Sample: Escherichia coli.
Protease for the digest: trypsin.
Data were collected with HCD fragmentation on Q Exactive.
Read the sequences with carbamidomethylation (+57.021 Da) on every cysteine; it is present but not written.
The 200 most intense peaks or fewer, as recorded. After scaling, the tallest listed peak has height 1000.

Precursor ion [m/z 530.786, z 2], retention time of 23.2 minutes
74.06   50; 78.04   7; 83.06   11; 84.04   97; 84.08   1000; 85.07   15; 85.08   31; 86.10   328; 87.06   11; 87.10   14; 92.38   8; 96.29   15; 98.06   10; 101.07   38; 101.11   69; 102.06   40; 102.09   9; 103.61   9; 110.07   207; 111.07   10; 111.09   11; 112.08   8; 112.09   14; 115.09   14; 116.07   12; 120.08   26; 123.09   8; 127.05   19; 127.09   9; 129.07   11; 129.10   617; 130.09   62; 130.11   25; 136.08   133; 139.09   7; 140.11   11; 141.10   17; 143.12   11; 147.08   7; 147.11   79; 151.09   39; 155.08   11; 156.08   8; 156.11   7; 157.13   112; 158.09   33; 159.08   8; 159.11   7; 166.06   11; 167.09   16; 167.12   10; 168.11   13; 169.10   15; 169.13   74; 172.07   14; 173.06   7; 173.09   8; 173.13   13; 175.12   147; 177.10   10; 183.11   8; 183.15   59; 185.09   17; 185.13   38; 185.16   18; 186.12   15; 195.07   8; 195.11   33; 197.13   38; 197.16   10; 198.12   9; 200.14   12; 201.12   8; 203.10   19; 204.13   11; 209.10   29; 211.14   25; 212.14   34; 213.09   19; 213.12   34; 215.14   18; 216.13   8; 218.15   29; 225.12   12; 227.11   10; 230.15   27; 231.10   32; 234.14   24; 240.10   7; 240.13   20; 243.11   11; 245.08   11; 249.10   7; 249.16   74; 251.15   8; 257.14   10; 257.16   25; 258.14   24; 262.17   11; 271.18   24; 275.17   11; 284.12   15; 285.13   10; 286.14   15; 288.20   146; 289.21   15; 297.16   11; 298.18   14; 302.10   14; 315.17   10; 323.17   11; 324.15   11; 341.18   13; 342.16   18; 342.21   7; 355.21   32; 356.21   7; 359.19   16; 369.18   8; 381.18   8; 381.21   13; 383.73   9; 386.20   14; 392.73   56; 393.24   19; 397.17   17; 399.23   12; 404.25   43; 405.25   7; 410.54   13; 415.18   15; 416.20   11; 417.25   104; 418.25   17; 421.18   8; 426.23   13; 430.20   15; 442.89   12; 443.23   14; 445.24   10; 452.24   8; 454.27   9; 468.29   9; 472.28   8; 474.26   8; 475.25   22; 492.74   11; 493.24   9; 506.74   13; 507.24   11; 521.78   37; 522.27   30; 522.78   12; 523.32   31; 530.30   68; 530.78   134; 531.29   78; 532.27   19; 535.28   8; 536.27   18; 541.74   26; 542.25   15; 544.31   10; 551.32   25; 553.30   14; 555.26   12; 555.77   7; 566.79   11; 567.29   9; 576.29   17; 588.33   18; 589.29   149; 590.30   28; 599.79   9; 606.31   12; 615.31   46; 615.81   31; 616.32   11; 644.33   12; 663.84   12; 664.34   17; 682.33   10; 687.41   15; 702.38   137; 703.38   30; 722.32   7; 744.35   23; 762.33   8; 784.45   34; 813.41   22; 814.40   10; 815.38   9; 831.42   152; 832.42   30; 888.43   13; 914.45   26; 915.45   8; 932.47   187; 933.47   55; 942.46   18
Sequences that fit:
* KTELGDELR [99%]
Modified residues: none
Chemical formula: C44H77N13O17
Calculated mass: 1059.5560 Da
Intensity explained: 49%
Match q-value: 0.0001
From protein: Tail-specific protease (prc, P23865)
Taxon: Escherichia coli
Annotation: 74.06 imm T, 84.04 imm E-H2O, 84.08 imm K-NH3, 85.08 imm K-NH3 iso1, 86.10 imm L/I, 87.10 imm L/I iso1, 101.11 a1+, 102.06 imm E, 112.09 imm R-NH3, 158.09 y1-NH3+, 175.12 y1+, 212.14 b2-H2O+, 213.12 b2-NH3+, 230.15 b2+, 271.18 y2-NH3+, 286.14 int. LGD, 288.20 y2+, 289.21 y2+ iso1, 302.10 int. GDE, 341.18 b3-H2O+, 342.16 b3-NH3+, 359.19 b3+, 399.23 y3-H2O+, 415.18 int. ELGD, 417.25 y3+, 418.25 y3+ iso1, 454.27 b4-H2O+, 521.78 prec-H2O++, 522.27 prec-NH3++, 522.78 prec-NH3++ iso1, 530.78 prec++, 531.29 prec++ iso1, 589.29 y5+, 590.30 y5+ iso1, 644.33 b6+, 702.38 y6+, 703.38 y6+ iso1, 813.41 y7-H2O+, 814.40 y7-NH3+, 831.42 y7+, 832.42 y7+ iso1, 914.45 y8-H2O+, 915.45 y8-H2O+ iso1, 932.47 y8+, 933.47 y8+ iso1